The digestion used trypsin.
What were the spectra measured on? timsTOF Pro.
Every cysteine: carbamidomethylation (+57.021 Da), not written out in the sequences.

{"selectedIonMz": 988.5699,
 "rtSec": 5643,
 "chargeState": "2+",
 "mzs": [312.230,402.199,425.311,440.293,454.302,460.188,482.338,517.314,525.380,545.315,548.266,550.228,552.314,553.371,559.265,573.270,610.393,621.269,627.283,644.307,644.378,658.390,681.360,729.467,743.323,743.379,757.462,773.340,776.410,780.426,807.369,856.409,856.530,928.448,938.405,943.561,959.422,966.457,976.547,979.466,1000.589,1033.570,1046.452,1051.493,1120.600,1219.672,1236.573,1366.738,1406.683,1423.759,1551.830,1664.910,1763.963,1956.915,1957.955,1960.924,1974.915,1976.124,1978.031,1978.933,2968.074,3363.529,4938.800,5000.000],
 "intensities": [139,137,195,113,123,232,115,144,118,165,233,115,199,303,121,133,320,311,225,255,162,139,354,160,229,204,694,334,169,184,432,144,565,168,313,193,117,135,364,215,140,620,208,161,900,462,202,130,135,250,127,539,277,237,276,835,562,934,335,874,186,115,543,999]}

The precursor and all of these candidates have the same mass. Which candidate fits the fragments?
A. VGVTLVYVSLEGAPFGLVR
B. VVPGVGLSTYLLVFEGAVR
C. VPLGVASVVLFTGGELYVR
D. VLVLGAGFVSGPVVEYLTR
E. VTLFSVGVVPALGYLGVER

D (VLVLGAGFVSGPVVEYLTR). Per candidate, the matched b and y ions number 0 for A, 0 for B, 0 for C, 22 for D and 0 for E.

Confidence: 0.99
Assignments: prec = 1976.12; y10 = 1120.60; b8 = 757.46; y9 = 1033.57; b9 = 856.53; y16 = 1664.91; y11 = 1219.67; y8 = 976.55; y5 = 681.36; b7 = 610.39; b6 = 553.37; y17 = 1763.96; y13 = 1423.76; y4 = 552.31; b4 = 425.31; b10 = 943.56; y6 = 780.43; y15++ = 776.41; a8 = 729.47; b11 = 1000.59; b3 = 312.23; y12 = 1366.74; y15 = 1551.83; a6 = 525.38; b5 = 482.34